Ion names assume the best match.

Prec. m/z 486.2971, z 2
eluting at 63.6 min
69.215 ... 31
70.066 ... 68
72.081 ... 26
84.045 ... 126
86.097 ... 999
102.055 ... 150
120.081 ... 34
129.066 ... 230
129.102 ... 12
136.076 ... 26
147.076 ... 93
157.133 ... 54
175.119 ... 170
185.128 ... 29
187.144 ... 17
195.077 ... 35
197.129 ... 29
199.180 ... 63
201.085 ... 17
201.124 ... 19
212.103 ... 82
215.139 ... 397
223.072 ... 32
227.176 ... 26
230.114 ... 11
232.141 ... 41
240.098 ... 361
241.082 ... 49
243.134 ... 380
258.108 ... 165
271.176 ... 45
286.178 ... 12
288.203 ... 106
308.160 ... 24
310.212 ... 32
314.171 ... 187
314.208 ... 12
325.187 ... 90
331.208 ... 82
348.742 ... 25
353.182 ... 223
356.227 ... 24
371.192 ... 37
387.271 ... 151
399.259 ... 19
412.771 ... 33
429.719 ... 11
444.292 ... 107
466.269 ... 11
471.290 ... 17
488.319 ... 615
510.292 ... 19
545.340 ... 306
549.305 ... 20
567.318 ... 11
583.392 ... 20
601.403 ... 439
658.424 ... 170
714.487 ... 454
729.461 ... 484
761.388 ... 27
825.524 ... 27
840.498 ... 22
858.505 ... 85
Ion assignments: Imm-V at 72.08; Imm-E-H2O at 84.05; Imm-L/I at 86.10; Imm-E at 102.06; int. AL-CO at 157.13; y1 at 175.12; int. AL at 185.13; int. EA at 201.09; a2 at 215.14; y2 at 232.14; b2 at 243.13; a3 at 286.18; b3 at 314.17; int. TIV at 314.21; y3 at 331.21; y7-H2O++ at 356.23; int. ALTI at 399.26; y4 at 444.29; b5-H2O at 510.29; y5 at 545.34; y6 at 658.42; y7 at 729.46; y8-H2O at 840.50; y8 at 858.51
Best candidate: LEALTIVGR
Probability correct: 99%
Runners-up: none in contention
Modified residues: none
Intensity explained: 51%
Bond coverage: 8 of 8
Protein match: Glutamate--tRNA ligase (gltX, A0ABX6EJR6)
Precursor neutral mass: 970.580 Da
Order not shown by the fragments: none
Probable co-eluting peptide: EQLLTVIR (2+), giving b2 at 258.11; y2 at 288.20; b3 at 371.19; y3 at 387.27; y4 at 488.32; y5 at 601.40; y6 at 714.49

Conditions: The biological source of the sample is Methylocystis hydrogenophila. Sample conditions: strain: SC2; material: cells. The proteins had been digested by trypsin. Instrument of acquisition: Q Exactive.